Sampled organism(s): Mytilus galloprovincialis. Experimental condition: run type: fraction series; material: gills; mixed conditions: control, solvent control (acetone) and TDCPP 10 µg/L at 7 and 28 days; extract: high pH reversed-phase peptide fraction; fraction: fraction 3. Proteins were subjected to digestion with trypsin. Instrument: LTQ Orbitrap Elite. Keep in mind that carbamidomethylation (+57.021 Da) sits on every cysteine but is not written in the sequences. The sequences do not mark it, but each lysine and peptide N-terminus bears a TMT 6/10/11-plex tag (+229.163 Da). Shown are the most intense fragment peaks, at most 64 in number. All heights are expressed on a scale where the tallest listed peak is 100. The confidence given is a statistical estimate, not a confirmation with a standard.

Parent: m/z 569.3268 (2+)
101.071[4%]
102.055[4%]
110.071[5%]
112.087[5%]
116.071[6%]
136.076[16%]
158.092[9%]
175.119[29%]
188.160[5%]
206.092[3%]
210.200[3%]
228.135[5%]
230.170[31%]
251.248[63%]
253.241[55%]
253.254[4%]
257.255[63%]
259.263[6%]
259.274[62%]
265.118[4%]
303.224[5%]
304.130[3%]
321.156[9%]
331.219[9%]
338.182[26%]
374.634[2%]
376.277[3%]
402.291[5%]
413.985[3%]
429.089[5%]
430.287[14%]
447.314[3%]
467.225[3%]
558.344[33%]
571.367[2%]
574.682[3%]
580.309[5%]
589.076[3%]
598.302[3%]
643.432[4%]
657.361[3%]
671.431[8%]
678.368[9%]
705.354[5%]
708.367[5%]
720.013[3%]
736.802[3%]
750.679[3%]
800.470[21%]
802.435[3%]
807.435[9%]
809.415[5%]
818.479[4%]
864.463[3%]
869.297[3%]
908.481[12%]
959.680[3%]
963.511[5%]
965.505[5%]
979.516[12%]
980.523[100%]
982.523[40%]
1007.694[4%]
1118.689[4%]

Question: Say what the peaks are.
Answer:
ion	m/z
y1 +R	175.119
y2 +Y	338.182
y3 +E	467.225
y4 +I	580.309
y5 +Q	708.367
y6 +V	807.435
b1 +T	331.219
b2 +V	430.287
b3 +Q	558.344
b4 +I	671.431
b5 +E	800.470
y1-NH3	158.092
y2-NH3	321.156
a1	303.224
a2	402.291
a4	643.432
Q immonium	101.071
E immonium	102.055
R-NH3 immonium	112.087
Y immonium	136.076
tag ion	230.170

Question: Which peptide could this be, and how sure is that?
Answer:
* TVQIEYR, 99%

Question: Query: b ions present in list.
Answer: b1, b2, b3, b4 and b5.

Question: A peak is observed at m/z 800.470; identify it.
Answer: That peak, m/z 800.470, is b5: the first 5 residues (TVQIE), charge 1+.

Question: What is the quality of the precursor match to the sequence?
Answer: Computed m/z 569.3269, giving -0.2 ppm error.